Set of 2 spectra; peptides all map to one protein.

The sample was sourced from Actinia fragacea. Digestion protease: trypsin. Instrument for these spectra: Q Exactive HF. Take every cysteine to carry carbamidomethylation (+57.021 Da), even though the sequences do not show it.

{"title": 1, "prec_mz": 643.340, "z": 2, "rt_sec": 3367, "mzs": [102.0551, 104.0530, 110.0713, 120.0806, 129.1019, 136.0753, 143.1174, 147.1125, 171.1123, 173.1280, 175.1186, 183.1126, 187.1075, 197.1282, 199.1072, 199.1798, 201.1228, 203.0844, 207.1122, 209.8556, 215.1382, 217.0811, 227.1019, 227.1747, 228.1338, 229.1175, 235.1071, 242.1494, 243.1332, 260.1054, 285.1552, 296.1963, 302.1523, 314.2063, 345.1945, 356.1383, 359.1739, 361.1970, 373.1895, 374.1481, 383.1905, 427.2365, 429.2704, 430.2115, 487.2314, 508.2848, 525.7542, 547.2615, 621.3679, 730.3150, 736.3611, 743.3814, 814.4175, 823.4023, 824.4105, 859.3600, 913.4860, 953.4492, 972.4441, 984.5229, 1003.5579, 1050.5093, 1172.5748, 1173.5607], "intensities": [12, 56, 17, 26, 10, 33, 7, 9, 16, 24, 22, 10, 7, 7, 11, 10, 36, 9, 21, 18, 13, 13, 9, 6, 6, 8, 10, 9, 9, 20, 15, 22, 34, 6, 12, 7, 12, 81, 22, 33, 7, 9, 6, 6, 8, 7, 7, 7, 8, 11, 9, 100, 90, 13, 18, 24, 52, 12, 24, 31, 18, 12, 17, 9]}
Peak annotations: 175.1186 y1 | 361.1970 y2 | 547.2615 y4 | 743.3814 y6 | 814.4175 y7 | 913.4860 y8 | 984.5229 y9 | 1172.5748 y11 | 171.1123 b2 | 302.1523 b3 | 373.1895 b4 | 143.1174 a2 | 345.1945 a4 | 197.1282 internal PV | 203.0844 internal MA | 242.1494 internal AVA | 260.1054 internal GMA | 359.1739 internal GMAV | 383.1905 internal PVAD | 104.0530 M immonium
Match: LGMAVAPVADWR
ID confidence: very high

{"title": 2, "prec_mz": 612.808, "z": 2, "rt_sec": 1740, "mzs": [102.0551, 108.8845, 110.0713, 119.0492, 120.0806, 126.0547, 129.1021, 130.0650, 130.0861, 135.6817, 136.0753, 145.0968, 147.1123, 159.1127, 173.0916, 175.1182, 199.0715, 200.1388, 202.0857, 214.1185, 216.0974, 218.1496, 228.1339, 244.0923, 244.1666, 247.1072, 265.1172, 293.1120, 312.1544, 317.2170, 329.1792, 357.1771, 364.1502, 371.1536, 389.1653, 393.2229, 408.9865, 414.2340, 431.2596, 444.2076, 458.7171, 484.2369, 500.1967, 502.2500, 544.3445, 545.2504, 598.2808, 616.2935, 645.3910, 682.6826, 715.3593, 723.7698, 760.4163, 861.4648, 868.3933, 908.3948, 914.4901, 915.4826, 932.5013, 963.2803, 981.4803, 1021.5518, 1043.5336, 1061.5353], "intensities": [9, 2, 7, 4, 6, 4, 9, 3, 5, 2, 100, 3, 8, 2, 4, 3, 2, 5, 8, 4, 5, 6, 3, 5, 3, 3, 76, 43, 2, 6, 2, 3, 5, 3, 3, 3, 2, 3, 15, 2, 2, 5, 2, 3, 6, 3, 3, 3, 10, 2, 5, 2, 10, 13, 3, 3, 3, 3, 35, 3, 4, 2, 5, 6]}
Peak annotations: 147.1123 y1 | 218.1496 y2 | 317.2170 y3 | 431.2596 y4 | 544.3445 y5 | 645.3910 y6 | 760.4163 y7 | 861.4648 y8 | 932.5013 y9 | 1061.5353 y10 | 293.1120 b2 | 364.1502 b3 | 908.3948 b8 | 129.1021 y1-H2O | 130.0861 y1-NH3 | 200.1388 y2-H2O | 414.2340 y4-NH3 | 914.4901 y9-H2O | 915.4826 y9-NH3 | 1043.5336 y10-H2O | 265.1172 a2 | 145.0968 internal AT-CO | 173.0916 internal AT | 214.1185 internal NV | 228.1339 internal IN | 329.1792 internal TIN | 389.1653 internal ATDT | 444.2076 internal DTIN | 102.0551 E immonium | 136.0753 Y immonium
Match: YEATDTINVAK
ID confidence: very high

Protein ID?
Prolyl endopeptidase FAP-like isoform X1 (LOC116288625, A0A6P8HFE3, Actinia tenebrosa).

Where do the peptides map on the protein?
YEATDTINVAK (655-665), LGMAVAPVADWR (703-714).

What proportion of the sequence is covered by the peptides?
Coverage = 23/821 residues = 3%.